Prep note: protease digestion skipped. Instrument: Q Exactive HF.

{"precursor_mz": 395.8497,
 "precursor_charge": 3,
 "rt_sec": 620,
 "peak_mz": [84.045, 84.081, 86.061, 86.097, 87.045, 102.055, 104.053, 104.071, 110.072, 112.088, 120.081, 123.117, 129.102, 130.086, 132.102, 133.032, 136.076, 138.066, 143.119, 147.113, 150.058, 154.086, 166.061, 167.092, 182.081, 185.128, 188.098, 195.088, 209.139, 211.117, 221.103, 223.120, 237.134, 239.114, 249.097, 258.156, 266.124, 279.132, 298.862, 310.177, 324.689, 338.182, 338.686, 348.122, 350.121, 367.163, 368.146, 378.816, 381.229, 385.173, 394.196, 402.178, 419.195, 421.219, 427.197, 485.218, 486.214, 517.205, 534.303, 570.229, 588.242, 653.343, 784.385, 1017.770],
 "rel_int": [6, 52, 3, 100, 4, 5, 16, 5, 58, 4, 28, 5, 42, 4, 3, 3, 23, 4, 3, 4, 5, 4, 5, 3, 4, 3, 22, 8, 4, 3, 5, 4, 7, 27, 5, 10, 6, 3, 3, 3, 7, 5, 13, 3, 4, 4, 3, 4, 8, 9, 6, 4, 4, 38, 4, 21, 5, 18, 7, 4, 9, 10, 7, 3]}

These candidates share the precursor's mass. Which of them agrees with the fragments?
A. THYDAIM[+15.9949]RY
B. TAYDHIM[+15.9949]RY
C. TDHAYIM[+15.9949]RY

Candidate A. Matched ions (b and y): 7 for A, 4 for B and 4 for C.

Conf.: 99%
Peak assignments: 86.097 imm L/I, 104.053 imm M, 110.072 imm H, 112.088 imm R-NH3, 136.076 imm Y, 182.081 y1, 185.128 internal AI, 211.117 a2, 221.103 b2-H2O, 239.114 b2, 338.182 y2, 402.178 b3, 421.219 y3-CH4SO, 485.218 y3, 517.205 b4, 534.303 y4-CH4SO, 570.229 b5-H2O, 588.242 b5